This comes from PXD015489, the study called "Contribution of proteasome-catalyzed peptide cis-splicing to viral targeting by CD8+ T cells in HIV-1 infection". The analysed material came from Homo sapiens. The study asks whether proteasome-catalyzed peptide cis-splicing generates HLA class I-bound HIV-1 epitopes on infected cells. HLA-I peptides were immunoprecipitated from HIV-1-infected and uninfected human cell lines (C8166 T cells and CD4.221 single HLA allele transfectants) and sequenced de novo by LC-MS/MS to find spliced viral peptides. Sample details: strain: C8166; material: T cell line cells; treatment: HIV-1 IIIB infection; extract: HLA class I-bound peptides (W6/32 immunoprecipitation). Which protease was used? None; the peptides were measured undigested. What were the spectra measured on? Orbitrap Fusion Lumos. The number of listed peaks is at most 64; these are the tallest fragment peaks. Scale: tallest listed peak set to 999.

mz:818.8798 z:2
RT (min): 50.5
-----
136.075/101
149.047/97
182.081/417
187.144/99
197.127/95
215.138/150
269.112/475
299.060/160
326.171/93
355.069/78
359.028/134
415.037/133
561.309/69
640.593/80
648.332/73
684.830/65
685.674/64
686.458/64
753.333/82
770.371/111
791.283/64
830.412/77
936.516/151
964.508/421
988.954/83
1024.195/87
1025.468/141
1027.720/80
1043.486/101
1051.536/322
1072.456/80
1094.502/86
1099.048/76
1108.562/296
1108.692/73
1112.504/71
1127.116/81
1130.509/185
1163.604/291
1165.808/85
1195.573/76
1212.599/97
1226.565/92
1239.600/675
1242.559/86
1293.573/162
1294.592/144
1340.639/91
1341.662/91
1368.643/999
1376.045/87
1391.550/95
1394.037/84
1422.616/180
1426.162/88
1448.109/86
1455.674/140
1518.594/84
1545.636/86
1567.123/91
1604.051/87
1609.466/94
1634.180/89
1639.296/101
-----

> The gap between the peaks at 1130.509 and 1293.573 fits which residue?
Peak-to-peak difference 163.064; matches tyrosine (Y), residue mass 163.063.

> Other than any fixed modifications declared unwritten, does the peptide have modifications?
No reportable modification.

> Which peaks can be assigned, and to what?
m/z 182.081: y1 +Y
m/z 269.112: y2 +S
m/z 1043.486: y9
m/z 1130.509: y10 +S
m/z 1293.573: y11 +Y
m/z 1422.616: y12 +E
m/z 215.138: b2 +LT
m/z 964.508: b8
m/z 1051.536: b9 +S
m/z 1108.562: b10 +G
m/z 1239.600: b11 +M
m/z 1368.643: b12 +E
m/z 684.830: b12^2
m/z 1455.674: b13 +S
m/z 1025.468: y9-H2O
m/z 1112.504: y10-H2O
m/z 753.333: y13-H2O^2
m/z 197.127: b2-H2O
m/z 326.171: b3-H2O
m/z 187.144: a2
m/z 936.516: a8
m/z 1340.639: a12
m/z 136.075: imm(Y)

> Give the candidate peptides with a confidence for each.
LTEYSRTLSGMESY (prob. 99%)

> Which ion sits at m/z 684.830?
The peak at m/z 684.830 comes from b12^2, that is, the first 12 residues (LTEYSRTLSGME), charge 2+.

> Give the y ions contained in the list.
y1, y2, y9, y10, y11 and y12.

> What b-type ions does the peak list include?
b2, b8, b9, b10, b11, b12 and b13.

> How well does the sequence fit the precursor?
Expected m/z 818.8798; deviation 0.0 ppm.